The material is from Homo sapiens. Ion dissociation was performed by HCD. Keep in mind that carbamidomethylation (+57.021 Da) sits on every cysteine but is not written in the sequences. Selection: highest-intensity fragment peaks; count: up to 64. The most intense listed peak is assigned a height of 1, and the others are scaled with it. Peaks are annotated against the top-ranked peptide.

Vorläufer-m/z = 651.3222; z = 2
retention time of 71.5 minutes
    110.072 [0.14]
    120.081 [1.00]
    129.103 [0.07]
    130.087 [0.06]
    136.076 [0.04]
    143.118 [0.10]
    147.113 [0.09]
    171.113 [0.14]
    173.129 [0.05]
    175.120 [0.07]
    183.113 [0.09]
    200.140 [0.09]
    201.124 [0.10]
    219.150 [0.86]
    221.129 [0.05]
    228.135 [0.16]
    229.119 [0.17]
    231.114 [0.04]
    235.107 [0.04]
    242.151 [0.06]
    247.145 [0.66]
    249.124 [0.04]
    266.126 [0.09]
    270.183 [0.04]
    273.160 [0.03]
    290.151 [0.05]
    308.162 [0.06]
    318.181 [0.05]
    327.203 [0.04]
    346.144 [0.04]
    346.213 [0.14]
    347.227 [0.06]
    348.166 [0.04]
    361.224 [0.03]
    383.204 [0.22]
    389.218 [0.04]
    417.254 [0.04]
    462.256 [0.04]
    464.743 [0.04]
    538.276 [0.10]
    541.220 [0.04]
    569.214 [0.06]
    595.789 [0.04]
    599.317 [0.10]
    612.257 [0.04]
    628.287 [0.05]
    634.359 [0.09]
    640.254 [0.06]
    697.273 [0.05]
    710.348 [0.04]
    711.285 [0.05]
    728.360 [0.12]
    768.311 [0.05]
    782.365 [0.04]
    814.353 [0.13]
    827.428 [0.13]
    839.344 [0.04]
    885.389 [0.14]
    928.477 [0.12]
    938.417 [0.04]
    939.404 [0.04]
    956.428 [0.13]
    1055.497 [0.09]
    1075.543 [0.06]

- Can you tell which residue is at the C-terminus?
  Valine, V.

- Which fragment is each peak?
  120.081 [imm. F]; 219.150 [a2]; 247.145 [b2]; 383.204 [y3]; 229.119 [y2-NH3]; 228.135 [y2-H2O]; 171.113 [internal VA]; 885.389 [y8]; 110.072 [imm. H]; 346.213 [b3]; 956.428 [y9]; 814.353 [y7]; 143.118 [internal VA-CO]; 266.126 [internal HQ]; 1055.497 [y10]; 242.151 [internal VAA]; 628.287 [y5]; 939.404 [y9-NH3]; 938.417 [y9-H2O]; 417.254 [b4]; 270.183 [internal VVA]

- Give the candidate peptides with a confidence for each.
  FVVAAGENMHQV, 99%

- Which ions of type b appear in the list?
  b2, b3 and b4.

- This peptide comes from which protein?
  Thiol S-methyltransferase TMT1A (TMT1A, Q9H8H3), residues 122 to 133.

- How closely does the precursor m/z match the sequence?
  From the calculated m/z, 651.3190, an error of +4.9 ppm follows.